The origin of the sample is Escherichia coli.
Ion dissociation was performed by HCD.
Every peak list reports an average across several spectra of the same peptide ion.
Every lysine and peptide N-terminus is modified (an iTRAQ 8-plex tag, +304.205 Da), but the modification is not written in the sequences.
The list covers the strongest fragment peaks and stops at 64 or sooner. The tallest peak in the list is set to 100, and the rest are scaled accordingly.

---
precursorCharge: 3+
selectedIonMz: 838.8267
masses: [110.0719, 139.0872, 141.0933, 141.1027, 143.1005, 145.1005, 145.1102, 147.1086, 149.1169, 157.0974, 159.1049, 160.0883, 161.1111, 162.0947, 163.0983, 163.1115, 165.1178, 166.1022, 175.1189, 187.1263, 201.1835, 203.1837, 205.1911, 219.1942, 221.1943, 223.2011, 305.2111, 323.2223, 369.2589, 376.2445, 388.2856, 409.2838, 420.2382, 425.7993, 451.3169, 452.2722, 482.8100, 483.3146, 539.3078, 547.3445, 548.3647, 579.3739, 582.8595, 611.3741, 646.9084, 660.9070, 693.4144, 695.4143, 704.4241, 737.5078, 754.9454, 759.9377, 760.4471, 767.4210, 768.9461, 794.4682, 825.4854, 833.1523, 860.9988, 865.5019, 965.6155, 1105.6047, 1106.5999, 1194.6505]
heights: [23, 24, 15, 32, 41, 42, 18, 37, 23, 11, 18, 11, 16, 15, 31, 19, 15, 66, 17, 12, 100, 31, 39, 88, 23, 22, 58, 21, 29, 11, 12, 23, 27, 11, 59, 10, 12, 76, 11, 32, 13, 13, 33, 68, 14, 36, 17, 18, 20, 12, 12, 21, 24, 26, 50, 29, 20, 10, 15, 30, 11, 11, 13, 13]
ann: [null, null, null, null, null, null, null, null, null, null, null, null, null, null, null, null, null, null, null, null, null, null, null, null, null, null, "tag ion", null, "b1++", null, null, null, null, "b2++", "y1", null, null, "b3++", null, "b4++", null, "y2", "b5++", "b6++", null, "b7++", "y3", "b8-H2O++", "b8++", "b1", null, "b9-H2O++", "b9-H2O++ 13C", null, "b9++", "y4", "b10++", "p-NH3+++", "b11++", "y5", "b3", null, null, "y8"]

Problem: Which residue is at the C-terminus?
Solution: K = lysine.

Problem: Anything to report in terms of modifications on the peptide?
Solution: No, nothing to report.

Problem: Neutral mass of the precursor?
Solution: 2513.458 Da, which is the difference m/z − 1.00728 multiplied by 3.

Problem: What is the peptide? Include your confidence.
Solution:
1) KLDQAGVSELATNQK 99%

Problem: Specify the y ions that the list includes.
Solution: y1, y2, y3, y4, y5 and y8.